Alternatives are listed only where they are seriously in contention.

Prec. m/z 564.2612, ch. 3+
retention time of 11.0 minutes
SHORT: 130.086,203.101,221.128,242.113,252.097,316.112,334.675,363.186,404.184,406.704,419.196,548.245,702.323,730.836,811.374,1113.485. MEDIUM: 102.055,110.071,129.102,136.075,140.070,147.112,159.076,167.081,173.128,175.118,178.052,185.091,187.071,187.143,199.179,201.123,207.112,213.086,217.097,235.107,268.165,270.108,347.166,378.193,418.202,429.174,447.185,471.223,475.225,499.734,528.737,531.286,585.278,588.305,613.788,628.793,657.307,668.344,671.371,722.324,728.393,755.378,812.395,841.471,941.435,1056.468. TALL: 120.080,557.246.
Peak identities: 102.055 [a(1)] | 110.071 [immonium H] | 120.080 [immonium F] | 173.128 [int(SI-CO)] | 175.118 [y(1)] | 201.123 [int(SI)] | 203.101 [a(2)] | 207.112 [int(FS-CO)] | 213.086 [b(2)-H2O] | 217.097 [int(FS-H2O)] | 235.107 [int(FS)] | 334.675 [y(6)++] | 347.166 [y(3)] | 378.193 [y(7)++] | 418.202 [y(4)] | 447.185 [b(4)-H2O] | 471.223 [y(8)++] | 499.734 [y(9)++] | 531.286 [y(5)] | 548.245 [y(10)-H2O++] | 557.246 [y(10)++] | 613.788 [y(11)++] | 657.307 [y(12)++] | 668.344 [y(6)] | 722.324 [y(13)-NH3++] | 730.836 [y(13)++] | 755.378 [y(7)] | 941.435 [y(8)] | 1113.485 [y(10)]
Possible identities: {"ETFSIDGE[Carbamidomethyl]SHLAGDR": "30%", "ETFSID[Carbamidomethyl]GESHLAGDR": "25%", "[Carbamidomethyl]-ETFSIDGESHLAGDR": "5%", "something unlisted": "40%"}
The site of the modification is ambiguous.
Neutral mass: 1689.762 Da

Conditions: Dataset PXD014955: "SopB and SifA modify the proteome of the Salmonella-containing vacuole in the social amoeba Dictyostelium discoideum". The study's record names Dictyostelium discoideum and Salmonella enterica subsp. enterica serovar Typhimurium str. 14028S. Sample details: fraction: gel slice 3. Proteolysis was carried out with trypsin. Mass spectrometer Q Exactive, fragmentation HCD.